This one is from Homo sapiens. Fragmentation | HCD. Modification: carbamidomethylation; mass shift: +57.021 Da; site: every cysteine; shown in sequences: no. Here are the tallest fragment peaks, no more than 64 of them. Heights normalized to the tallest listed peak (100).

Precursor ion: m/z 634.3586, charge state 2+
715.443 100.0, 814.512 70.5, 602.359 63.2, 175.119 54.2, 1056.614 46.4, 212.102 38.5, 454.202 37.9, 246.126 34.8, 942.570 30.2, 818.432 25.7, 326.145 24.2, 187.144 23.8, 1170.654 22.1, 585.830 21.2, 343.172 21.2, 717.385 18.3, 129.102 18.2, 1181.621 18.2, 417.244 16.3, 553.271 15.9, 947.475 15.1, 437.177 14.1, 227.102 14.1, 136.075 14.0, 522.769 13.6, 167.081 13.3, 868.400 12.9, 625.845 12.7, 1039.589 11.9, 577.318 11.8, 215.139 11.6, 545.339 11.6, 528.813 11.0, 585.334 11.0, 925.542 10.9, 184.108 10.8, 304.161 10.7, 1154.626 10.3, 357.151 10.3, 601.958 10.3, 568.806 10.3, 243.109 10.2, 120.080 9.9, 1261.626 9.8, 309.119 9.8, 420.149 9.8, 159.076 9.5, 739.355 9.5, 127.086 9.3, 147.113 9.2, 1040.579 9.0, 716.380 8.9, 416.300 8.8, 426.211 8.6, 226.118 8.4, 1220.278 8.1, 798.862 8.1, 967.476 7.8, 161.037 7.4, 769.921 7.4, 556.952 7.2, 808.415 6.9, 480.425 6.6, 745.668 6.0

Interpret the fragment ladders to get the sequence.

At charge 2+, a precursor m/z of 634.3586 gives a neutral mass of 1266.703 Da.

y ladder from the C-terminus, baseline water + proton = 19.018:
y1 175.119: +156.101 = R
y2 304.161: +129.042 = E
y3 417.244: +113.083 = L/I
y4 545.339: +128.095 = K
y5 602.359: +57.020 = G
y6 715.443: +113.084 = L/I
y7 814.512: +99.069 = V
y8 942.570: +128.058 = Q
y9 1056.614: +114.044 = N
y10 1170.654: +114.040 = N
Gap between the last y ion and the whole peptide (MH+): 97.06 = P

b-ion ladder, read starting at the N-terminus, from a single proton (1.007):
b2 212.102: +211.095 = a gap that could be N + P
b3 326.145: +114.043 = N
b4 454.202: +128.057 = Q
b5 553.271: +99.069 = V

We match the spectrum to PNNQVLGKIER, calculated mass 1266.704 Da. Caveat: nothing in these steps tells L from I.

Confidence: 99%
Fragment annotation: 715.443 (y6), 814.512 (y7), 602.359 (y5), 175.119 (y1), 1056.614 (y9), 212.102 (b2), 454.202 (b4), 942.570 (y8), 326.145 (b3), 1170.654 (y10), 585.830 (y10 2+), 417.244 (y3), 553.271 (b5), 437.177 (b4-NH3), 625.845 (precursor-NH3 2+), 1039.589 (y9-NH3), 577.318 (y10-NH3 2+), 545.339 (y4), 528.813 (y9 2+), 585.334 (y5-NH3), 925.542 (y8-NH3), 184.108 (a2), 304.161 (y2), 357.151 (int(NNQ)), 243.109 (int(NQ)), 309.119 (b3-NH3), 426.211 (a4)